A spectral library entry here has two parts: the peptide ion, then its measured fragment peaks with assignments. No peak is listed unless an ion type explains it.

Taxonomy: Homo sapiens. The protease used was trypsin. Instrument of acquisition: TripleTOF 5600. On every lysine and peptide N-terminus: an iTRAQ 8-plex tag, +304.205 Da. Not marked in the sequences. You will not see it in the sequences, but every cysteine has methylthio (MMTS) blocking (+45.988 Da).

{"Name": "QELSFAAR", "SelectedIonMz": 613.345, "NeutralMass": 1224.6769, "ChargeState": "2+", "msms": [[158.089, 45, "y1-NH3"], [175.118, 107, "y1"], [229.130, 43, "y2-NH3"], [300.161, 26, "y3-NH3"], [305.211, 28, "whole tag"], [317.195, 25, "y3"], [405.277, 21, "a1"], [433.266, 81, "b1"], [464.256, 17, "y4"], [551.294, 35, "y5"], [562.318, 41, "b2"], [604.843, 21, "precursor-NH3(2+)"], [647.394, 12, "a3"], [664.386, 83, "y6"], [744.408, 33, "b4-H2O"], [762.415, 24, "b4"], [775.413, 21, "y7-H2O"], [793.416, 62, "y7"], [891.499, 17, "b5-H2O"], [909.506, 14, "b5"], [980.542, 17, "b6"], [1051.566, 14, "b7"], [1225.688, 999, "precursor"]]}
Confidence: 99%